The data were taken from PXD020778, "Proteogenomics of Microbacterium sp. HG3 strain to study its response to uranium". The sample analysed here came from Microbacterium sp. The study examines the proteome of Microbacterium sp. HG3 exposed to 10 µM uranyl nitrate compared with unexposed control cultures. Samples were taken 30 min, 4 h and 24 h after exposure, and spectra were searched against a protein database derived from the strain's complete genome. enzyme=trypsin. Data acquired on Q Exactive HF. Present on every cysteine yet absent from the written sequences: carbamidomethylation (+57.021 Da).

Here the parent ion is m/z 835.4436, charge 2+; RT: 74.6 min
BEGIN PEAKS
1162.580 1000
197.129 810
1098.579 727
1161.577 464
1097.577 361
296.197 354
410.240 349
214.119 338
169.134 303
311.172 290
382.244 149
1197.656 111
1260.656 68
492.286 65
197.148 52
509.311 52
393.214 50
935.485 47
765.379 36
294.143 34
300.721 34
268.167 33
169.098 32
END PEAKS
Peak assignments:
765.379 y6
935.485 y8 +AV
1161.577 y10 +PE
1260.656 y11 +V
214.119 b2 +VN
311.172 b3 +P
410.240 b4 +V
509.311 b5 +V
1097.577 y10-CH4SO
294.143 b3-NH3
393.214 b4-NH3
492.286 b5-NH3
382.244 a4
296.197 int. PVV
Peptide call: VNPVVPEAVLM(ox)VCAR
Confidence: high
Modified residues: oxidation on M11
Elemental formula: C72H124N20O21S2
Calculated mass: 1668.8691 Da
Precursor mass error: +2.1 ppm
Residues whose order the peaks leave open: V1-N2, P6-E7, A8-V9, L10-R15